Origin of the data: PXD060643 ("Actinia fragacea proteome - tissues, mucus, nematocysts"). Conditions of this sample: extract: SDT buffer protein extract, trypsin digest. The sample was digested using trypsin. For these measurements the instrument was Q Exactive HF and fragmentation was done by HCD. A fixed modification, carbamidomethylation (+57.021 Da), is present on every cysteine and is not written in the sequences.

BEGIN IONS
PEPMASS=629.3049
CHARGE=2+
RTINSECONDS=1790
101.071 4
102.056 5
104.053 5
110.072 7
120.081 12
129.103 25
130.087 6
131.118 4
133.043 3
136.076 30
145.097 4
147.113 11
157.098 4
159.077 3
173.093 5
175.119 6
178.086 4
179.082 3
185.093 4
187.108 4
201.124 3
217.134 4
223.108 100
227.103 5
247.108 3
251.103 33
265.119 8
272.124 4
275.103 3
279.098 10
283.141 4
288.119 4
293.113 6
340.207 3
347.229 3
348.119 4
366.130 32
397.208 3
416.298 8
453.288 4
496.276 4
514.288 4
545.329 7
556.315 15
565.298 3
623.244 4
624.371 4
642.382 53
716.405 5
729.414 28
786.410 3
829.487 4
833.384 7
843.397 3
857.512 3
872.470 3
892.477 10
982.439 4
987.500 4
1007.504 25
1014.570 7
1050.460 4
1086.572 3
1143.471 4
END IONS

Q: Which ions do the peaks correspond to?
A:
  147.113 y1 +K
  347.229 y3 +TV
  545.329 y5 +PT
  642.382 y6 +P
  729.414 y7 +S
  892.477 y8 +Y
  1007.504 y9 +D
  251.103 b2 +SY
  366.130 b3 +D
  129.103 y1-H2O
  130.087 y1-NH3
  624.371 y6-H2O
  348.119 b3-H2O
  223.108 a2
  157.098 int. SP-CO
  185.093 int. SP
  201.124 int. TV
  279.098 int. YD
  397.208 int. PPTT
  496.276 int. PPTTV
  136.076 Y immonium

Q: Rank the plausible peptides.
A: SYDYSPPTTVK
Probability: 99%

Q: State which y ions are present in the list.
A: y1, y3, y5, y6, y7, y8 and y9.

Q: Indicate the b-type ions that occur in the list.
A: b2 and b3.

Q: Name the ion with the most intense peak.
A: m/z 223.108 is due to a2, that is, the first 2 residues (SY), charge 1+, minus CO.

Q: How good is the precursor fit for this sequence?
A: Theory gives m/z 629.3035; the error is then +2.2 ppm.